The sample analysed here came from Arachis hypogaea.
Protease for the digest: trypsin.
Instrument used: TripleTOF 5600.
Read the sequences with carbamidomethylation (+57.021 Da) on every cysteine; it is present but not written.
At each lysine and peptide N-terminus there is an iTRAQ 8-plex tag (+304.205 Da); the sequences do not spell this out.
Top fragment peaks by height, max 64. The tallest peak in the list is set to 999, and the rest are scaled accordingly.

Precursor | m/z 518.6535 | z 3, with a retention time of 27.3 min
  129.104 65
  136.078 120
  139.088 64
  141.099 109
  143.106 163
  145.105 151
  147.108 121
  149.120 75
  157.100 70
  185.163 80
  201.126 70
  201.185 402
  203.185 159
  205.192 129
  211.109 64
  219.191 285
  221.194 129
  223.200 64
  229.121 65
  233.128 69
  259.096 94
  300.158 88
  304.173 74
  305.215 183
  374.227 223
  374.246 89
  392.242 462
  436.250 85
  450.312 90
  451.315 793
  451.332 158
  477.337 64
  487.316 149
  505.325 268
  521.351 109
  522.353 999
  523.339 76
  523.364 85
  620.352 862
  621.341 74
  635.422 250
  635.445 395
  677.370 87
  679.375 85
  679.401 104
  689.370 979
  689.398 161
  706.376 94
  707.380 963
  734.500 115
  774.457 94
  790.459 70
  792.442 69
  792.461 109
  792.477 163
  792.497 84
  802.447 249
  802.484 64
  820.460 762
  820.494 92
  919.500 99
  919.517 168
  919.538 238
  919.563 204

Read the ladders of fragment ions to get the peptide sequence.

Precursor: m/z 518.6535; charge: 3+; neutral mass: 1552.939 Da.

In the y series, reading runs from the C-terminus and begins at water plus a proton (19.018):
y1 451.315: +432.297 = K(+304.21)
y2 522.353: +71.038 = A
y3 635.445: +113.092 = L/I
y4 734.500: +99.055 = V
From: last y ion; to: whole peptide (MH+); difference: 819.45 = residues not identified by this step

Here is the b series, read from the N-terminus and starting from a proton (1.007):
b1 392.242: +391.235 = S with the terminal +304.21
b2 505.325: +113.083 = L/I
b3 620.352: +115.027 = D
b4 707.380: +87.028 = S
b5 820.460: +113.080 = L/I
b6 919.538: +99.078 = V
From the final b ion to the full peptide (MH+, water subtracted): 616.40 = residues not identified by this step

SIDSLVIAK, calculated mass 1552.965 Da, is the peptide that was matched. The ladders do not distinguish L from I.

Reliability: high, 99%
Matched peaks: {"y(1)": 451.315, "y(2)": 522.353, "y(3)": 635.445, "y(4)": 734.500, "b(1)": 392.242, "b(2)": 505.325, "b(3)": 620.352, "b(4)": 707.380, "b(5)": 820.460, "b(6)": 919.538, "b(2)-H2O": 487.316, "b(4)-H2O": 689.370, "b(5)-H2O": 802.447, "a(2)": 477.337, "a(5)": 792.477}